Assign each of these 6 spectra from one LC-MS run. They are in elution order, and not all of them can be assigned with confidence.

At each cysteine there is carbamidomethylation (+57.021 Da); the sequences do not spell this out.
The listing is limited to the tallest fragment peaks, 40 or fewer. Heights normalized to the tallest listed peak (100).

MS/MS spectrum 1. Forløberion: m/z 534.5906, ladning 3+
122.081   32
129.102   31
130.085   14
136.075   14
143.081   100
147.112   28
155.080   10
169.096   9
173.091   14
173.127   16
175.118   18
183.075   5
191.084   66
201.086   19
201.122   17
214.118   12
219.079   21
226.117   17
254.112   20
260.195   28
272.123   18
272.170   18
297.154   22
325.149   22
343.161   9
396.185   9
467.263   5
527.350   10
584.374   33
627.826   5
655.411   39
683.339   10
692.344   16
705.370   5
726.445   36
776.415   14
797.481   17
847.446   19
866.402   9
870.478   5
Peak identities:
- 147.112: y1
- 260.195: y2
- 705.370: y7
- 776.415: y8
- 847.446: y9
- 627.826: y13^2+
- 692.344: y14^2+
- 219.079: b2
- 129.102: y1-H2O
- 130.085: y1-NH3
- 683.339: y14-H2O^2+
- 191.084: a2
- 214.118: int(AAA)
Best hit: SMEGVNHAAATSGEIK (confidence 90%)
Modified residues: none | Chemical formula: C65H108N20O25S | Theoretical neutral mass: 1600.7515 Da | Matched intensity: 33% | Bonds covered: 7 of 15 | Order taken from the database: S1-M2, G4-H7, A10-E14

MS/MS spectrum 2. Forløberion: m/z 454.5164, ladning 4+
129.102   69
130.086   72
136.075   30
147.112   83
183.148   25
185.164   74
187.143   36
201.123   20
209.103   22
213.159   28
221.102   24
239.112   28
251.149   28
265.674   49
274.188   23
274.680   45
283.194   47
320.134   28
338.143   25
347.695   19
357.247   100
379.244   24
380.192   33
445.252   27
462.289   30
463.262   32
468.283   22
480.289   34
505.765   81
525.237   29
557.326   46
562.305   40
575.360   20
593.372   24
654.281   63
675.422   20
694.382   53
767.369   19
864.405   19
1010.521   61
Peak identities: no assignments
Best hit: unassigned

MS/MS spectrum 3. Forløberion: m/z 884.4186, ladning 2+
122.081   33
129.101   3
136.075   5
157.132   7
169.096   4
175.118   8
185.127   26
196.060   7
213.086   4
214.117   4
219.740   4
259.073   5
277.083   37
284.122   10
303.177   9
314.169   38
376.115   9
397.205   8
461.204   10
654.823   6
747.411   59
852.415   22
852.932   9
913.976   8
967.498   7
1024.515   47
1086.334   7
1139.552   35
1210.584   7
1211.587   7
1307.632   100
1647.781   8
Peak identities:
- 175.118: y1
- 303.177: y3
- 747.411: y7
- 967.498: y9
- 1024.515: y10
- 1139.552: y11
- 1210.584: y12
- 1307.632: y13
- 185.127: b2
- 314.169: b3
- 461.204: b4
- 397.205: b4-CH4SO
- 157.132: a2
- 852.415: precursor-CH4SO^2+
- 169.096: int(PA)
- 259.073: int(EM[Oxidation]-H2O)
- 277.083: int(EM[Oxidation])
- 284.122: int(PAD)
- 136.075: imm(Y)
- 1211.587: y12 13C
Best hit: LAEM[Oxidation]PADGGYPAYLGAR (confidence 75%)

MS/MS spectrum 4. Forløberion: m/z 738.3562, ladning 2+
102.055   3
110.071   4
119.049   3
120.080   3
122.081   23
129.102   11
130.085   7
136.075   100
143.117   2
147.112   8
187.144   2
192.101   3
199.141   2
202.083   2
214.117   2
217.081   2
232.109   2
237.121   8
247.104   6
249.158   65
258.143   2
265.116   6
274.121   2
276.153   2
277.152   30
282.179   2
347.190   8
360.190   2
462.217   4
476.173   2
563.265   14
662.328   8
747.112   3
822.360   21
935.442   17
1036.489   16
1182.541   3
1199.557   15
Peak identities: no assignments
Best hit: no reliable match

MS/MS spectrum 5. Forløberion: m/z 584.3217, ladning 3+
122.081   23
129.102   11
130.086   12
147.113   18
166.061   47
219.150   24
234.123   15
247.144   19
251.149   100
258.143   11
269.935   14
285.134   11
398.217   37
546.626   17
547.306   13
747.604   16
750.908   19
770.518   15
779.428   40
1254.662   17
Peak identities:
- 147.113: y1
- 779.428: y7
- 1254.662: y12
- 750.908: y14^2+
- 546.626: y15^3+
- 251.149: b2
- 398.217: b3
- 129.102: y1-H2O
- 130.086: y1-NH3
- 219.150: int(FV-CO)
- 247.144: int(FV)
- 258.143: int(VSA)
- 285.134: int(HF)
Best hit: IHFVVSAFAPIISAEK and a sodium ion in place of a proton (+21.982 Da), position not fixed by the fragments (confidence 40%)

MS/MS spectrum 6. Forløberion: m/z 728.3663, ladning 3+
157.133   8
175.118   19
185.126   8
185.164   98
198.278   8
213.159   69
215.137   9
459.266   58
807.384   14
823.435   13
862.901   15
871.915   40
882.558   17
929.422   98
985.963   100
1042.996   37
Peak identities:
- 175.118: y1
- 459.266: y4
- 807.384: y14^2+
- 871.915: y15^2+
- 929.422: y16^2+
- 985.963: y17^2+
- 213.159: b2
- 862.901: y15-H2O^2+
- 185.164: a2
Best hit: VLLDEGLIESFEELDNGLR with a sodium ion in place of a proton (+21.982 Da) (unlocalised) (confidence 40%)

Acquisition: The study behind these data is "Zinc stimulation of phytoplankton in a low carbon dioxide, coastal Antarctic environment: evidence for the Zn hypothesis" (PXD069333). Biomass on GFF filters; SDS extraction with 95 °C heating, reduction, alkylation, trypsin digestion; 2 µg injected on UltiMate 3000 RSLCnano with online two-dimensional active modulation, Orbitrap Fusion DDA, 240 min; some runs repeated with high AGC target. Sample details: organism: marine phytoplankton community (marine metagenome); material: seawater particulate biomass on GFF filter; setting: coastal Antarctic surface ocean, shipboard incubation. The digestion used trypsin. Acquisition was done on Orbitrap Fusion.